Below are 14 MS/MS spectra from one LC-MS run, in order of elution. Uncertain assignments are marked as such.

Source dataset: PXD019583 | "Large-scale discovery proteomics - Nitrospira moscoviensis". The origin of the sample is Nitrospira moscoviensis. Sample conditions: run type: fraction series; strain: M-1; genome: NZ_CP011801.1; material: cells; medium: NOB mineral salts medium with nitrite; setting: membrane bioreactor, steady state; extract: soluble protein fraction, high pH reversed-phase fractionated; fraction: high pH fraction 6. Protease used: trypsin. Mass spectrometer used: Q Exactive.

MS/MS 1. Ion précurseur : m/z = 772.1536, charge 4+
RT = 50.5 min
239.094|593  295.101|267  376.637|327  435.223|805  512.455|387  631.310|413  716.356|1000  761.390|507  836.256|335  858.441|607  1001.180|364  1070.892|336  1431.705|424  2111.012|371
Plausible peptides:
1) VAHGC(+57.02)TVHQSIAVAPTVGITLNPPPPHDAK selected as M+1 (0.60)
2) another sequence or form (0.40)
Annotation: 716.356 is b14^2 | 858.441 is y8 | 761.390 is y7 | 1431.705 is b14 | 631.310 is b12^2

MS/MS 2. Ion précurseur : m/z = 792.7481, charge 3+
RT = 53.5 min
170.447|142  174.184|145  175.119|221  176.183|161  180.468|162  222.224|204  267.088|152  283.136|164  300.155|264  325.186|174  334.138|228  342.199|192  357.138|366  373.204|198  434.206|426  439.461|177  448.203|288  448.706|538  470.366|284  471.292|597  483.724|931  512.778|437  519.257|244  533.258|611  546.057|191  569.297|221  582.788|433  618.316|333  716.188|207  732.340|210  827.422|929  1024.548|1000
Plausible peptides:
1) VAYHETGHAVVALSLPGSDPVQK selected as M+1 (0.90)
Annotation: 483.724 is b9^2 | 827.422 is y8 | 533.258 is b10^2 | 471.292 is y4 | 448.706 is b8^2 iso1 | 582.788 is b11^2 | 357.138 is int. PGSD | 618.316 is b12^2 | 448.203 is b8^2 | 569.297 is y5-NH3 | 325.186 is int. PVQ

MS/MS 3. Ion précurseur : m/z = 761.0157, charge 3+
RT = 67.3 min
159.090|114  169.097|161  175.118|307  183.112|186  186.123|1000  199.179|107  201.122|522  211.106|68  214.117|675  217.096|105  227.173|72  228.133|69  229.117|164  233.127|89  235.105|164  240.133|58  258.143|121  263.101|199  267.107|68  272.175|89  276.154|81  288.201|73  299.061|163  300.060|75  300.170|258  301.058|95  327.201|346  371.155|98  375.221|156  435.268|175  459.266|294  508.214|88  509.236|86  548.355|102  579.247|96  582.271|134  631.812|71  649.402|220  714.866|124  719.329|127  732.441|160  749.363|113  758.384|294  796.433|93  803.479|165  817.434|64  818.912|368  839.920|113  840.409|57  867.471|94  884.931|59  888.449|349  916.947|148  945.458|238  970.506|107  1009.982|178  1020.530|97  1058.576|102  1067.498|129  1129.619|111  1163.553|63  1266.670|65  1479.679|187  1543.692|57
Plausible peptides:
1) EVLEEHPMC(+57.02)AGC(+57.02)AM(+15.99)TLFIR selected as M+1 (0.99)
Annotation: 201.122 is a2 | 175.118 is y1 | 649.402 is y5 | 1479.679 is y13-CH4SO | 435.268 is y3 | 803.479 is y7-CH4SO | 229.117 is b2 | 732.441 is y6-CH4SO | 582.271 is b5-H2O | 1067.498 is y9-NH3 | 719.329 is b6-H2O | 548.355 is y4 | 1020.530 is y9-CH4SO | 867.471 is y7 | 796.433 is y6 | 509.236 is int. LEEH | 288.201 is y2 | 211.106 is b2-H2O | 1543.692 is y13

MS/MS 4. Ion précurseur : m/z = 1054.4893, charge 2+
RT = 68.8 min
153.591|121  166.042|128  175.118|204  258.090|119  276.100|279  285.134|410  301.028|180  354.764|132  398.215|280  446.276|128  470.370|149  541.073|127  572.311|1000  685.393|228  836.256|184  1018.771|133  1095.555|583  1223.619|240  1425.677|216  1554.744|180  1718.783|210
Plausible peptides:
1) GMSLYESDGASWHLPTQAR selected as M+2 (0.90)
Annotation: 572.311 is y5 | 1095.555 is y9 | 276.100 is b3 | 1223.619 is y11 | 685.393 is y6 | 1425.677 is y13 | 175.118 is y1 | 258.090 is b3-H2O

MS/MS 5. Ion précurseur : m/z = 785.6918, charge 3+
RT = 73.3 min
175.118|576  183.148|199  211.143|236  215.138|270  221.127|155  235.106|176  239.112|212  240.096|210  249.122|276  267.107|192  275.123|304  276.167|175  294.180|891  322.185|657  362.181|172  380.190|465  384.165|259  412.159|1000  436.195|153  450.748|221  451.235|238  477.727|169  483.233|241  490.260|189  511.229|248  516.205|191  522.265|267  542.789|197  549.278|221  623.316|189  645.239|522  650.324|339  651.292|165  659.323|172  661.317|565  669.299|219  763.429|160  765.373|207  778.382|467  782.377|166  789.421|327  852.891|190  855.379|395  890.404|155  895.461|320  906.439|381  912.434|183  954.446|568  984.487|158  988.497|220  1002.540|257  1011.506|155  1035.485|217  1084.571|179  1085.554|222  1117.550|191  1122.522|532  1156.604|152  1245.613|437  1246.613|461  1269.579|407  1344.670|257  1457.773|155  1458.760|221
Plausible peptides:
1) FC(+57.02)HAEPLVMFSEQQQAEFR selected as M+1 (0.99)
Annotation: 322.185 is y2 | 175.118 is y1 | 954.446 is b8 | 1122.522 is y9 | 645.239 is b5 | 778.382 is y6 | 1269.579 is y10 | 855.379 is b7 | 906.439 is y7 | 650.324 is y5 | 522.265 is y4 | 451.235 is y3 | 1035.485 is y8 | 516.205 is b4 | 477.727 is b8^2 | 651.292 is b11-H2O^2

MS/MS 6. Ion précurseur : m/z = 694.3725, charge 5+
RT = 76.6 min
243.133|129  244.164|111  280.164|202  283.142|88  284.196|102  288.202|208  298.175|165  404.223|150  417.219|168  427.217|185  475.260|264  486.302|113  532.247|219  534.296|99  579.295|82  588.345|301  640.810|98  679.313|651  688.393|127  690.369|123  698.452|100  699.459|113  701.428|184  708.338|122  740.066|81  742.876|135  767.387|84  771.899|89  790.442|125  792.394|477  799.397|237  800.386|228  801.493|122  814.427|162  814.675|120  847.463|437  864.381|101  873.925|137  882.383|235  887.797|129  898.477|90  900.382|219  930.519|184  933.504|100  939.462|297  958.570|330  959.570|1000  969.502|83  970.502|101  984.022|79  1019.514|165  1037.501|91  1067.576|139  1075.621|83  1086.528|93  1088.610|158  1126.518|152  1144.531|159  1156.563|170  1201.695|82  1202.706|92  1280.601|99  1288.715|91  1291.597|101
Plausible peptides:
1) VLAVANTHTVQDLHEAHAIAHGLHEISLAELR selected as M+2 (0.55)
2) another sequence or form (0.45)
Annotation: 288.202 is y2 | 930.519 is y8 | 1067.576 is y9 | 688.393 is y6 | 690.369 is prec-H2O^5 | 801.493 is y7 | 284.196 is b3 | 534.296 is y9^2 | 984.022 is y18^2

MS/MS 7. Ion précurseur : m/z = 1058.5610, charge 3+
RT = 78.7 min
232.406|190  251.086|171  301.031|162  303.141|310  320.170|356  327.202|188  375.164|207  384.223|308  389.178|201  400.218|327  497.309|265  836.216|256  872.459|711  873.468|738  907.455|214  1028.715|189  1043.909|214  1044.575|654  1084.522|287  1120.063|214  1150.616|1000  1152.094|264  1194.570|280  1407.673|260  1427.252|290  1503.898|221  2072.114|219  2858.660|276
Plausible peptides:
1) YRPIVQDPDSERPSITLYQQIVLPTSR selected as M+2 (0.60)
2) another sequence or form (0.40)
Annotation: 1150.616 is y20^2 | 873.468 is b7 iso1 | 872.459 is b7 | 1044.575 is y18^2 | 320.170 is b2 | 303.141 is b2-NH3 | 1084.522 is b9

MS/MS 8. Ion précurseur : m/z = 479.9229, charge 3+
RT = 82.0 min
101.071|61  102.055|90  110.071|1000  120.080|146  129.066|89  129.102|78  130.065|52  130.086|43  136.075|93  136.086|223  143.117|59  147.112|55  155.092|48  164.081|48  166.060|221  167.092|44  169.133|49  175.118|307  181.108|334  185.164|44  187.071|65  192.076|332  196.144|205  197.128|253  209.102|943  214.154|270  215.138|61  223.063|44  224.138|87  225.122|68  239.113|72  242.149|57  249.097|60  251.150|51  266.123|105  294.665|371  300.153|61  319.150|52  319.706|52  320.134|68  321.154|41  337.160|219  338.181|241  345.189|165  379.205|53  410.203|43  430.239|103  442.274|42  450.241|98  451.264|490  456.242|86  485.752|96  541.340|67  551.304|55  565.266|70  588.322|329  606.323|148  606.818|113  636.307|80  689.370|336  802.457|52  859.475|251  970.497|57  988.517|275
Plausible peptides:
1) AHQIEGLTHLYR (0.99)
Annotation: 110.071 is imm(H) | 209.102 is b2 | 451.264 is y3 | 294.665 is y4^2 | 689.370 is y5 | 181.108 is a2 | 588.322 is y4 | 175.118 is y1 | 988.517 is y8 | 214.154 is int. QI-CO | 197.128 is int. LT-H2O | 859.475 is y7 | 338.181 is y2 | 337.160 is b3 | 345.189 is y5^2 | 606.323 is y10-H2O^2 | 606.818 is y10-NH3^2 | 266.123 is int. HQ | 430.239 is y7^2 | 450.241 is b4 | 485.752 is y8-H2O^2 | 136.075 is imm(Y) | 102.055 is imm(E) | 456.242 is y11^3 | 636.307 is b6 | 239.113 is int. TH | 320.134 is b3-NH3 | 187.071 is int. EG | 101.071 is imm(Q) | 215.138 is int. LT | 300.153 is int. IEG | 242.149 is int. QI | 970.497 is y8-H2O | 551.304 is y9^2 | 379.205 is int. HQI | 802.457 is y6 | 319.150 is b3-H2O | 251.150 is int. HL | 321.154 is y2-NH3

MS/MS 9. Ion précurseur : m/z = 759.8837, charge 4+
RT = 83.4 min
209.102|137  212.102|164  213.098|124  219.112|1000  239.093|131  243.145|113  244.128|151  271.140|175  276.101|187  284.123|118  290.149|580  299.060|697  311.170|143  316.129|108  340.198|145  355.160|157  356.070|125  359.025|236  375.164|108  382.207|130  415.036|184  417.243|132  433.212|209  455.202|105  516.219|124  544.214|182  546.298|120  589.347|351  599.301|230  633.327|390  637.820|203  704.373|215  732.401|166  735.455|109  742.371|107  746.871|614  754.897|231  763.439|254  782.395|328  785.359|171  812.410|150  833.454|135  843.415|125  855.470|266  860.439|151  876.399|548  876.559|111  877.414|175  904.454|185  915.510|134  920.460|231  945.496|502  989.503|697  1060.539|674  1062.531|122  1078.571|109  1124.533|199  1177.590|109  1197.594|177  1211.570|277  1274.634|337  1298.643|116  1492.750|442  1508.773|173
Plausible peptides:
1) AFAAGALGEYGHPGGVAPLTHAIGDDMAIVR selected as M+2 (0.90)
Annotation: 219.112 is b2 | 989.503 is y9 | 1060.539 is y10 | 290.149 is b3 | 945.496 is y19^2 | 589.347 is y5 | 754.897 is y14^2 | 599.301 is y11^2 | 704.373 is y6 | 1197.594 is y11 | 271.140 is int. AAGA | 1508.773 is y14 | 212.102 is int. PGG | 311.170 is int. PGGV | 382.207 is int. PGGVA | 1298.643 is y12 | 455.202 is int. YGHP

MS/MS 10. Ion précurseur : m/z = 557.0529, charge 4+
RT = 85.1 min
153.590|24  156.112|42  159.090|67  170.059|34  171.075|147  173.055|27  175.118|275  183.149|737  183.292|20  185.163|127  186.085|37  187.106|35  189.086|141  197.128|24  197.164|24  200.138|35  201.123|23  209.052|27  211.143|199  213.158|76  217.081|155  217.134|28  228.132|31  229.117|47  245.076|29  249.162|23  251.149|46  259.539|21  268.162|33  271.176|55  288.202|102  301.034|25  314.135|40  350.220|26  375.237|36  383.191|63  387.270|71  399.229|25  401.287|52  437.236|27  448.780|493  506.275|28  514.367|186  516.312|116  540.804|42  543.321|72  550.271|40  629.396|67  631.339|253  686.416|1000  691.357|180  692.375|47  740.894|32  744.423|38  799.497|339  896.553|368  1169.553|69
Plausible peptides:
1) LVEKERPEVWDVLDEVIR selected as M+1 (0.99)
Annotation: 175.118 is y1 | 631.339 is y5 | 691.357 is b11^2 | 185.163 is a2 | 516.312 is y4 | 288.202 is y2 | 213.158 is b2 | 387.270 is y3 | 159.090 is imm(W) | 271.176 is y2-NH3 | 540.804 is b9^2 | 744.423 is y6 | 740.894 is b12^2

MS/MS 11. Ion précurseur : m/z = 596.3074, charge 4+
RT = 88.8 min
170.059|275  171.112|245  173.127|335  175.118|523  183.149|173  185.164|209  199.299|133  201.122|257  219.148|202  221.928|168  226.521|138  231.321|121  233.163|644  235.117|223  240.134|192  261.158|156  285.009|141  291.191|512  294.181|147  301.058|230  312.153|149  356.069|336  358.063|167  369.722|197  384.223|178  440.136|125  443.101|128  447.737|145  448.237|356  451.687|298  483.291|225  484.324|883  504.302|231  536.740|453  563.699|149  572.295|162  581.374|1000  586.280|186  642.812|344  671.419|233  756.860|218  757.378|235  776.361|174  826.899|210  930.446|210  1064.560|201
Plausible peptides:
1) GITNLHVPSDVIIDASMPPVIR + a calcium ion in place of two protons (+37.947 Da) (site open) (0.40)
2) another sequence or form (0.60)
Annotation: 581.374 is y5 | 484.324 is y4 | 175.118 is y1 | 291.191 is y5^2 | 536.740 is b10^2 | 642.812 is b12^2 | 171.112 is b2 | 756.860 is b14^2 | 826.899 is b16-H2O^2 | 586.280 is b11^2 | 294.181 is int. PPV

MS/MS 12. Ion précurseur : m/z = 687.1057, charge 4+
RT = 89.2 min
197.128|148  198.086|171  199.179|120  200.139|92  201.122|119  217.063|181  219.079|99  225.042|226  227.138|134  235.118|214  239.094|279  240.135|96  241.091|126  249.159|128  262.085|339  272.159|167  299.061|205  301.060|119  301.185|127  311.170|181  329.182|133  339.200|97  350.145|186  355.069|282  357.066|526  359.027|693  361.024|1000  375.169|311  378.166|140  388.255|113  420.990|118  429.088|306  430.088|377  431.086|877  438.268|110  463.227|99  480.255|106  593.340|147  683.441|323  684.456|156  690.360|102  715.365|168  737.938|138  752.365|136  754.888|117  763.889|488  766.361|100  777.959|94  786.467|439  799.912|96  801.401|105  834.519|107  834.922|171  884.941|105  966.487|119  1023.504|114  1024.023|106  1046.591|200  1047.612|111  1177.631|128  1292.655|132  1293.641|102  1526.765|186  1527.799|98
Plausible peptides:
1) SALGTGLVDYVAAPHDMPDKLLAYAR selected as M+1 (0.90)
Annotation: 763.889 is y13^2 | 1046.591 is y9 | 350.145 is int. PHD | 1526.765 is y13 | 311.170 is b4-H2O | 834.922 is y15^2 | 715.365 is y12^2 | 272.159 is b3 | 593.340 is y5 | 378.166 is int. VDY | 329.182 is b4 | 1292.655 is y11 | 1177.631 is y10 | 301.185 is a4 | 754.888 is y13-H2O^2 | 1023.504 is y18^2 | 834.519 is y7 | 480.255 is y4 | 463.227 is y4-NH3 | 339.200 is int. VAAP | 240.135 is int. AAP

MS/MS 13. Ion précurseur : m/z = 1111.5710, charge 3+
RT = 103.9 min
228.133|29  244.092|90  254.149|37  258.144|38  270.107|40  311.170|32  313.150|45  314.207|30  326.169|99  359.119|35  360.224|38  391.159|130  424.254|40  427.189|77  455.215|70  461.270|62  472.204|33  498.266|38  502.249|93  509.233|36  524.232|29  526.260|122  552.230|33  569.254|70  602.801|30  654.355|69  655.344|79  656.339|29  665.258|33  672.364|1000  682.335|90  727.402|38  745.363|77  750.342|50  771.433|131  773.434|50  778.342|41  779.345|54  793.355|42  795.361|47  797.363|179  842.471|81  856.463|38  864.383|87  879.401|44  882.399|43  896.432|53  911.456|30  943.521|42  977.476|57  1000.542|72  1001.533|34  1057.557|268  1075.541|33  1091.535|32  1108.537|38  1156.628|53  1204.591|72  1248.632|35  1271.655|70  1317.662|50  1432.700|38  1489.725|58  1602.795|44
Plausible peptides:
1) NEFYGALSILGTIPIDENLDVGGTAVPNTNVK selected as M+1 (0.90)
Annotation: 672.364 is y6 | 1057.557 is y11 | 771.433 is y7 | 391.159 is b3 | 526.260 is int. PNTNV | 326.169 is int. PID | 682.335 is int. PIDENL | 244.092 is b2 | 864.383 is b8-H2O | 842.471 is y8 | 655.344 is y6-NH3 | 427.189 is int. PNTN | 1000.542 is y10 | 1271.655 is y13 | 569.254 is int. PIDEN | 455.215 is int. PIDE | 654.355 is y6-H2O | 461.270 is y4 | 977.476 is b9-H2O | 779.345 is b7-NH3 iso1 | 1156.628 is y12 | 795.361 is b7 | 313.150 is int. PNT | 882.399 is b8 | 943.521 is y9 | 778.342 is b7-NH3 | 360.224 is y3 | 1248.632 is b12-H2O | 359.119 is int. DEN | 665.258 is b6-NH3 | 1075.541 is y21-NH3^2 | 472.204 is int. IDEN | 311.170 is int. VPN | 1091.535 is b10-NH3 | 314.207 is int. LSI | 228.133 is int. NL

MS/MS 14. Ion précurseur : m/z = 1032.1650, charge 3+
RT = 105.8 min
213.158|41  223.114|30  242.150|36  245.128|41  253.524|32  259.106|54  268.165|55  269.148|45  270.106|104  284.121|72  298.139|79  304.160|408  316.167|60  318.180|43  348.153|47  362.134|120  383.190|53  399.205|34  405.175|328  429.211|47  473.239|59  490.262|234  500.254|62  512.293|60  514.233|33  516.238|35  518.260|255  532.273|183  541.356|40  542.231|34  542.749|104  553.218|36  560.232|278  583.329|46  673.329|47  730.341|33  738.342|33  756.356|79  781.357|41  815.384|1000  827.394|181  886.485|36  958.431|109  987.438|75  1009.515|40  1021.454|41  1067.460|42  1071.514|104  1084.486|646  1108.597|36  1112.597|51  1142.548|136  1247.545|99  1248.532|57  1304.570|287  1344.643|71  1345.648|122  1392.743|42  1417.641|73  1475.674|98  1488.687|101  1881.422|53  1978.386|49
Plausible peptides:
1) AEFGIPAEFDPVAM(+15.99)IAIGYPGDPADLDER selected as M+2 (0.90)
Annotation: 815.384 is b8 | 1084.486 is y10 | 304.160 is y2 | 405.175 is b4 | 1304.570 is y12 | 560.232 is int. PAEFD | 518.260 is b5 | 490.262 is a5 | 532.273 is y4 | 1345.648 is b13 iso1 | 542.749 is y10^2 | 270.106 is int. PGD | 1488.687 is y14 | 1247.545 is y11 | 298.139 is int. PAE | 987.438 is y9 | 1417.641 is y13 | 284.121 is int. DPA | 1344.643 is b13 | 500.254 is b5-H2O | 268.165 is int. GIP | 383.190 is int. DPVA | 348.153 is b3 | 318.180 is int. FGI | 1067.460 is y10-NH3 | 553.218 is int. PGDPAD | 242.150 is int. AIG